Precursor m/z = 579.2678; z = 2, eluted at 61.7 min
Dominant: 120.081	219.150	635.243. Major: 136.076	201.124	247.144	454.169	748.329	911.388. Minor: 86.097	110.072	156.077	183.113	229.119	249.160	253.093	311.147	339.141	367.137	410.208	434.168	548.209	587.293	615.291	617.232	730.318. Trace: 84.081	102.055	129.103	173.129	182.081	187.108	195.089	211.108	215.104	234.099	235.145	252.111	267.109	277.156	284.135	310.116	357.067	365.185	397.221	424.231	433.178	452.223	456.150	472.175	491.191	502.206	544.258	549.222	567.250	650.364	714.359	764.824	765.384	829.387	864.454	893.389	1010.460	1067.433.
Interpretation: FVYISGGHDY
Certainty: 0.99
Runners-up: nothing close
Modifications: none; Error: +1.8 ppm; Intensity explained: 81%; Backbone bonds with an ion: 8 of 9; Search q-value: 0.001; Protein: Kelch-like protein 36 (KLHL36, Q8N4N3); Organism: Homo sapiens; Precursor neutral mass: 1156.521 Da
Ion assignments: immonium L/I at 86.097, immonium H at 110.072, immonium F at 120.081, immonium Y at 136.076, int. IS-CO at 173.129, y1 at 182.081, int. IS-H2O at 183.113, int. GH at 195.089, int. IS at 201.124, a2 at 219.150, b2 at 247.144, int. YI-CO at 249.160, int. GGH at 252.111, int. HD at 253.093, int. YI at 277.156, int. GHD at 310.116, int. SGGH at 339.141, int. GGHD at 367.137, b3 at 410.208, y3 at 434.168, y4 at 491.191, y5 at 548.209, y6-H2O at 617.232, y6 at 635.243, y7-H2O at 730.318, y7 at 748.329, y8-H2O at 893.389, y8 at 911.388, y9 at 1010.460

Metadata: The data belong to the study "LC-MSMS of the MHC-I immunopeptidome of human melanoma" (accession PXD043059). The origin of the sample is Homo sapiens. Conditions of this sample: extract: MHC class I immunoprecipitated peptides. No enzymatic digestion preceded the measurement of these peptides. Data were collected on orbitrap.